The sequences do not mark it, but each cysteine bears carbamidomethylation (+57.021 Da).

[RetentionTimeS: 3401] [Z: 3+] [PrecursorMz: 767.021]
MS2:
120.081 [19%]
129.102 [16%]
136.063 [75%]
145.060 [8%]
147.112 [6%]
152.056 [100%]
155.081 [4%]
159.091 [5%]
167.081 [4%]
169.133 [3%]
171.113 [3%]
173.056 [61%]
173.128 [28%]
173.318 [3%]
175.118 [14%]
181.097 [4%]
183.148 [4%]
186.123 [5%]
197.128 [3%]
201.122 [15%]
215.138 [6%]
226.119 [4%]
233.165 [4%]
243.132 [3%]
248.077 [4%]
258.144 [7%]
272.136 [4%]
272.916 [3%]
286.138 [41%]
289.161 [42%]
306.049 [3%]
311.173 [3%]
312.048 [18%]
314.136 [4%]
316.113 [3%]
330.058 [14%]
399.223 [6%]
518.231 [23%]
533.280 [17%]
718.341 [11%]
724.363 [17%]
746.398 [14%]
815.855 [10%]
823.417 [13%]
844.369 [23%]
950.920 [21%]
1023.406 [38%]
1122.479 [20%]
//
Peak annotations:
| m/z | ion |
|---|---|
| 173.056 | b1 |
| 289.161 | y2 |
| 286.138 | b2 |
| 1023.406 | y8 |
| 518.231 | y4 |
| 844.369 | y14²⁺ |
| 950.920 | y16²⁺ |
| 1122.479 | y9 |
| 120.081 | immonium F |
| 175.118 | y1 |
| 815.855 | y13²⁺ |
| 145.060 | a1 |
| 258.144 | a2 |
| 399.223 | b3 |
| 272.136 | y2-NH3 |
Peptide call: [Carbamyl]-EIINVGHSFHVNFEDNDNR (90%)
Molecular formula: C98H143N31O34 | Calculated monoisotopic mass: 2298.0414 Da | Bonds covered: 10 of 18 | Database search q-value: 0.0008 | Neutral mass: 2298.041 Da | Order not fixed by the main ion series: N4-V5, H7-H10, N12-D15, N16-D17

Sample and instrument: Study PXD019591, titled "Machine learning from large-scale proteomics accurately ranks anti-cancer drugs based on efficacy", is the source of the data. This one is from Homo sapiens. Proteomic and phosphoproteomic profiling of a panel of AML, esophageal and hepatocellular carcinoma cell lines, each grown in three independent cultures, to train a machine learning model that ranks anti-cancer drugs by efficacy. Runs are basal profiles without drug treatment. Sample conditions: material: cancer cell line. Proteolysis was carried out with trypsin. The measurements were made on Q Exactive Plus.